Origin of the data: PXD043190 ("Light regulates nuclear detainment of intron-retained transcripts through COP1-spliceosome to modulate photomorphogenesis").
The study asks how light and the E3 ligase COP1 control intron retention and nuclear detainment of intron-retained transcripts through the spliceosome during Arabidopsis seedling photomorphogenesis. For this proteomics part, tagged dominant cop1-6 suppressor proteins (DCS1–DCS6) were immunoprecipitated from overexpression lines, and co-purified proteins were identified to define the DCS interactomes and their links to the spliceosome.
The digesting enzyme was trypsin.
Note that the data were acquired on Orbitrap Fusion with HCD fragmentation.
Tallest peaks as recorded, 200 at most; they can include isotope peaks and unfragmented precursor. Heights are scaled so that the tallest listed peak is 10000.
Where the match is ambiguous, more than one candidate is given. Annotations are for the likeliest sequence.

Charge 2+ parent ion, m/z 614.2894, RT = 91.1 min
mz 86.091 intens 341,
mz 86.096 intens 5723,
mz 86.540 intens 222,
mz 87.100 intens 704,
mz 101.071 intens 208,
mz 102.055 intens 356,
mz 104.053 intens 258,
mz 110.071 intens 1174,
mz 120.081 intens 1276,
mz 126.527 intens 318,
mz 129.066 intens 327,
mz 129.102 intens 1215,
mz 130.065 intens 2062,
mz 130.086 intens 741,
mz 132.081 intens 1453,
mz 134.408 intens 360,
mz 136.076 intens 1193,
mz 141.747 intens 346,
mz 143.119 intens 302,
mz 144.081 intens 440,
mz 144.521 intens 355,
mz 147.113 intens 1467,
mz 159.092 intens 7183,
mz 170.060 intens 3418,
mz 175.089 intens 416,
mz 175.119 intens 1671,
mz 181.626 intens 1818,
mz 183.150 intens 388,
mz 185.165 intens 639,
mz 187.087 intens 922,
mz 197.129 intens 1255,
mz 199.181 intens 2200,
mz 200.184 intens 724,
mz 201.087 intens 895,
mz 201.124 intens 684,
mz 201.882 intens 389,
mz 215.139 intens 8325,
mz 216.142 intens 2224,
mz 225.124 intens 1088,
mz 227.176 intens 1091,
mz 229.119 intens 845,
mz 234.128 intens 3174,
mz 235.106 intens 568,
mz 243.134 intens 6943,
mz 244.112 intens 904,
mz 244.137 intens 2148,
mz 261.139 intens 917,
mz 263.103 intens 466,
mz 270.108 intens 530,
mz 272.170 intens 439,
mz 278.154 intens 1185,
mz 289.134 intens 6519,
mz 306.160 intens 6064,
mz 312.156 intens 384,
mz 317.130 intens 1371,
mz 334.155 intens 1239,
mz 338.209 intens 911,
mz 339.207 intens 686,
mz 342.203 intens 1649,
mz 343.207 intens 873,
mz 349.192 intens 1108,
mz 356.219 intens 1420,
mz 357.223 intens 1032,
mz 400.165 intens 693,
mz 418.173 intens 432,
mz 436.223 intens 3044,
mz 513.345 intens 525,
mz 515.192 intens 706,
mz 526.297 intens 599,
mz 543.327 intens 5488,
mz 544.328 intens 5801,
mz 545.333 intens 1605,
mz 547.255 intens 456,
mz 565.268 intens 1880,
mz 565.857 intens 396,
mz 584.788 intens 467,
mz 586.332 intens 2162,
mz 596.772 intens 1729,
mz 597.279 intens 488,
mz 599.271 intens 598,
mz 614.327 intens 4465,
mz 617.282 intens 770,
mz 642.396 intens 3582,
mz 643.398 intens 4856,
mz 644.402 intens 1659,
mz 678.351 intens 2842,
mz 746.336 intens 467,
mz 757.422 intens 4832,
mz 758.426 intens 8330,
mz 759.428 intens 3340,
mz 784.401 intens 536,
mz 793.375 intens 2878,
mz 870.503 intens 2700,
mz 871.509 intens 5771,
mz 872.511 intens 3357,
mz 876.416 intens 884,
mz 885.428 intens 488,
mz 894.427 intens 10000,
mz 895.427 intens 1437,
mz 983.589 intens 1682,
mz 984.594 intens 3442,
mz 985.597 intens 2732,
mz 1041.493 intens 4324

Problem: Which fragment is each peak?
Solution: 86.10 (imm L/I) | 87.10 (imm L/I M+1) | 102.06 (imm E) | 104.05 (imm M) | 120.08 (imm F) | 129.10 (y1-H2O) | 130.09 (y1-NH3) | 147.11 (y1) | 159.09 (imm W) | 278.15 (y2) | 306.16 (a2) | 334.16 (b2) | 349.19 (y3) | 436.22 (y4) | 547.26 (y5-H2O) | 565.27 (y5) | 678.35 (y6) | 793.38 (y7) | 876.42 (y8-H2O) | 894.43 (y8) | 895.43 (y8 M+1) | 1041.49 (y9)

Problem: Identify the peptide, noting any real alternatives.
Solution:
1. WFTDLESAMK | 99%
Likely co-fragmented peptide: EIIIDVPLASR, charge 2, m/z 613.36; its peaks: 175.12 (y1) | 243.13 (b2) | 356.22 (b3) | 543.33 (y5) | 642.40 (y6) | 757.42 (y7) | 870.50 (y8) | 983.59 (y9)